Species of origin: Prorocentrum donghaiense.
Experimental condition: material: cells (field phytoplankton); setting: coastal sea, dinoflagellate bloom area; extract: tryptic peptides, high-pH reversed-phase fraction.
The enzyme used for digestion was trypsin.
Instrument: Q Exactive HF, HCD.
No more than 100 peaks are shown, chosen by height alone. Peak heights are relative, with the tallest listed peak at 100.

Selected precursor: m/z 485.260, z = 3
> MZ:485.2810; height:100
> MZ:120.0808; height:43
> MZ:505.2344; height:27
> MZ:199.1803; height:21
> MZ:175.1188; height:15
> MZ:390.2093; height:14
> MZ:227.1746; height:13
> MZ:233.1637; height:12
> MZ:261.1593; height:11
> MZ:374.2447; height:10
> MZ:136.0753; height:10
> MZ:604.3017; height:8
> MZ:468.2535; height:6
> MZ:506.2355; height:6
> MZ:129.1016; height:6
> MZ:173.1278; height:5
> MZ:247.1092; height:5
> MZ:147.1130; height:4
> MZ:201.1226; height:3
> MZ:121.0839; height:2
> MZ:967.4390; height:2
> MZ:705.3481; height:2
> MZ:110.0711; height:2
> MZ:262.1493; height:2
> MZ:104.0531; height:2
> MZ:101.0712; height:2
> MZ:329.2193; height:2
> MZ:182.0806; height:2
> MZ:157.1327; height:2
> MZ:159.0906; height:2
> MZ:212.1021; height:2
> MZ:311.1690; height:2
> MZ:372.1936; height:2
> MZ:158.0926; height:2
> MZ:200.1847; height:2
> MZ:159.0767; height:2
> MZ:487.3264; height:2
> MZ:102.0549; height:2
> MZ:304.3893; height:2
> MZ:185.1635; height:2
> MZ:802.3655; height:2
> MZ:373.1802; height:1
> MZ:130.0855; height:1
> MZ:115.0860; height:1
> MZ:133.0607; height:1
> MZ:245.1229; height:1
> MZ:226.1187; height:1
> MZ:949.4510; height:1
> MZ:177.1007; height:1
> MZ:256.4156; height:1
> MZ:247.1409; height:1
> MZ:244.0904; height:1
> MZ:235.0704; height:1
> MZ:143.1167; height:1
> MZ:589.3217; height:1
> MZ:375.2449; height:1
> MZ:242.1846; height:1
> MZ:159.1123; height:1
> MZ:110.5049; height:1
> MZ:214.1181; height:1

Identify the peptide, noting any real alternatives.
IIFLFDTVDQSR
Estimated confidence: secure

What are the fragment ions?
* 175.1188 = y1 +R
* 262.1493 = y2 +S
* 390.2093 = y3 +Q
* 505.2344 = y4 +D
* 604.3017 = y5 +V
* 705.3481 = y6 +T
* 967.4390 = y8 +FD
* 227.1746 = b2 +II
* 374.2447 = b3 +F
* 487.3264 = b4 +L
* 158.0926 = y1-NH3
* 245.1229 = y2-NH3
* 372.1936 = y3-H2O
* 373.1802 = y3-NH3
* 802.3655 = y7-H2O
* 199.1803 = a2
* 173.1278 = int(TV-CO)
* 201.1226 = int(TV)
* 233.1637 = int(IF-CO)
* 244.0904 = int(DQ)
* 261.1593 = int(IF)
* 101.0712 = imm. Q
* 120.0808 = imm. F
* 121.0839 = imm. F isotope
* 200.1847 = a2 isotope
* 375.2449 = b3 isotope
* 506.2355 = y4 isotope

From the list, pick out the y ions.
y1, y2, y3, y4, y5, y6 and y8.

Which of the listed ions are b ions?
b2, b3 and b4.

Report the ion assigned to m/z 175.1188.
The ion y1 accounts for m/z 175.1188: the last residue (R), charge 1+.